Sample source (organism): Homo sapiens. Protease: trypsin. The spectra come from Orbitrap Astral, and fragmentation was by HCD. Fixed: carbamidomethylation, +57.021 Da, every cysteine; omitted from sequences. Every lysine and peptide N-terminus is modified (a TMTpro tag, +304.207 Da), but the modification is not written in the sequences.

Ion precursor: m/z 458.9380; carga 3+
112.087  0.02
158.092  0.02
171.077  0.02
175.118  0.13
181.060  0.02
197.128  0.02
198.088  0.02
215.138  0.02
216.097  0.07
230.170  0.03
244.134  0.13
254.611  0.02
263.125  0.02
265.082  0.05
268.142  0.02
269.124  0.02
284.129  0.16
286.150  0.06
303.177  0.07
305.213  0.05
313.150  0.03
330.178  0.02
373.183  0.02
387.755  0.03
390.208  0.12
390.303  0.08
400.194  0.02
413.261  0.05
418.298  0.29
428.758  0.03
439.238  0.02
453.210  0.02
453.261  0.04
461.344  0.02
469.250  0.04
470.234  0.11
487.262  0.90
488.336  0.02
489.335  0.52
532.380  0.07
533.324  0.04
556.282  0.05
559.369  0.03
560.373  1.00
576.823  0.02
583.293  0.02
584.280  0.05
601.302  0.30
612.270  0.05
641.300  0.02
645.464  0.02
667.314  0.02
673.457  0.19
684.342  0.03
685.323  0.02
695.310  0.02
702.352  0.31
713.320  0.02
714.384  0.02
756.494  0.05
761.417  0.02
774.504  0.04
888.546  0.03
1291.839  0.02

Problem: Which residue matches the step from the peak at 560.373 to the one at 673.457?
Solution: A residue mass of 113.084, that of leucine or isoleucine (L/I), matches the observed gap of 113.084.

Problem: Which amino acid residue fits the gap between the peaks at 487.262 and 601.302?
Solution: Between the peaks lies a gap of 114.040, matching asparagine (N), for which the residue mass is 114.043.

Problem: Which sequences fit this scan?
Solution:
1) IAAITNPSQR, probability 99%

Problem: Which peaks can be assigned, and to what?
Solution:
560.373,b3
487.262,y4
489.335,b2
702.352,y6
601.302,y5
418.298,b1
673.457,b4
175.118,y1
244.134,y4++
390.208,y3
470.234,y4-NH3
390.303,a1
532.380,a3
216.097,internal-TN
303.177,y2
286.150,y2-NH3
305.213,whole tag
584.280,y5-NH3
756.494,b5-H2O
469.250,y4-H2O
453.261,p-NH3+++
774.504,b5
888.546,b6
313.150,internal-TNP
684.342,y6-H2O
583.293,y5-H2O
197.128,internal-IT-H2O
158.092,y1-NH3
685.323,y6-NH3
215.138,internal-IT
645.464,a4
373.183,y3-NH3
461.344,a2
112.087,Imm-R-NH3
198.088,internal-TN-H2O